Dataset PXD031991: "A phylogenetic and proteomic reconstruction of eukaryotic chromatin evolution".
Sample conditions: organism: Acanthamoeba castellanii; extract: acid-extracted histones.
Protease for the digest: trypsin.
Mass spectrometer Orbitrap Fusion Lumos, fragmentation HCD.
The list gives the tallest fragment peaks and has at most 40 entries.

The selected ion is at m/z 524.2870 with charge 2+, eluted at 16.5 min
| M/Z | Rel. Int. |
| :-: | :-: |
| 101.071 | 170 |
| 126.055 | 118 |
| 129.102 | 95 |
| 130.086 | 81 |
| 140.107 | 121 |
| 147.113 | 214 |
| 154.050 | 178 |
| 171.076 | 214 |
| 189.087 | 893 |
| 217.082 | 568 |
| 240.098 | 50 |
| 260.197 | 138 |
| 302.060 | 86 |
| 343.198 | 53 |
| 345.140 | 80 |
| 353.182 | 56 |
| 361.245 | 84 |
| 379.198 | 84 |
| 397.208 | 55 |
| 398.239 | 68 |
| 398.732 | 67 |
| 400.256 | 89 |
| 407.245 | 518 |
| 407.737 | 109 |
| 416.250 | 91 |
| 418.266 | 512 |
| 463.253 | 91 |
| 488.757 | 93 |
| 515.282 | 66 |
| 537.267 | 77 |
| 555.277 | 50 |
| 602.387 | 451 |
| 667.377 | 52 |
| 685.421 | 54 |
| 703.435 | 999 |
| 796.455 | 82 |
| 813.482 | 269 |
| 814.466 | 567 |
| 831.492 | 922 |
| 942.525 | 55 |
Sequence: SEQTK[Propionyl]GTLK
How sure: 0.90
PTMs: propionylation on K5; Elemental formula: C44H78N12O17; Error: -1.3 ppm; Neutral mass: 1046.559 Da
Annotated peaks: imm Q 101.071, y1-H2O 129.102, y1-NH3 130.086, y1 147.113, a2 189.087, b2 217.082, y2 260.197, internal TK[Propionyl]G 343.198, b3 345.140, y3 361.245, y4-H2O 400.256, y7-H2O++ 407.245, y7-NH3++ 407.737, y7++ 416.250, y4 418.266, p-H2O++ 515.282, y5 602.387, y6-H2O 685.421, y6 703.435, y7-H2O 813.482, y7-NH3 814.466, y7 831.492, y8-H2O 942.525